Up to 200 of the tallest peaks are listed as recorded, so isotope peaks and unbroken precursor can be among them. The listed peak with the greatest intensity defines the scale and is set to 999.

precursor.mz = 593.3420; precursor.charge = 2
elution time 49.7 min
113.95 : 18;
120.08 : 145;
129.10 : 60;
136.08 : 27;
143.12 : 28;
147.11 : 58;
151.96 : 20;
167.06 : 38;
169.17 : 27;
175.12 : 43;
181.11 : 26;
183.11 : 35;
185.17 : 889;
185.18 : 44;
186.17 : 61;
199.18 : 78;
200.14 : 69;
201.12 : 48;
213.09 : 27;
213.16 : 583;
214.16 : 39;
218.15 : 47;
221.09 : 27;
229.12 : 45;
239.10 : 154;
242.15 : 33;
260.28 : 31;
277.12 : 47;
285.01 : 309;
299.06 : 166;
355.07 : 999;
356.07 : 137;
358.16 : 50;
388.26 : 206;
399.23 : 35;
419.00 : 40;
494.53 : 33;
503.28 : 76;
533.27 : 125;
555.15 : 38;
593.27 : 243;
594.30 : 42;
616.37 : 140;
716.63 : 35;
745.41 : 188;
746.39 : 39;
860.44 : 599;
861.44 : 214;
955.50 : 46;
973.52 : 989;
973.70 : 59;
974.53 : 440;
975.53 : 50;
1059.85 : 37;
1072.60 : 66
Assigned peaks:
129.10  y1-H2O
147.11  y1
185.17  a2
186.17  a2 isotope
200.14  y2-H2O
201.12  y2-NH3
213.16  b2
214.16  b2 isotope
218.15  y2
229.12  int. IN(+0.98)
242.15  int. GLA
358.16  int. IN(+0.98)E
388.26  y4
503.28  y5
616.37  y6
745.41  y7
860.44  y8
861.44  y8 isotope
955.50  y9-H2O
973.52  y9
974.53  y9 isotope
975.53  y9 2nd isotope
1072.60  y10
Candidate: IVIN(+0.98)ELDGLAK [99%]
Precursor mass error: +3.5 ppm
Matched intensity: 61%
Bond coverage: 9 of 10
Measured neutral mass: 1184.669 Da

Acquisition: The sample was prepared from Homo sapiens. Which fragmentation method? HCD.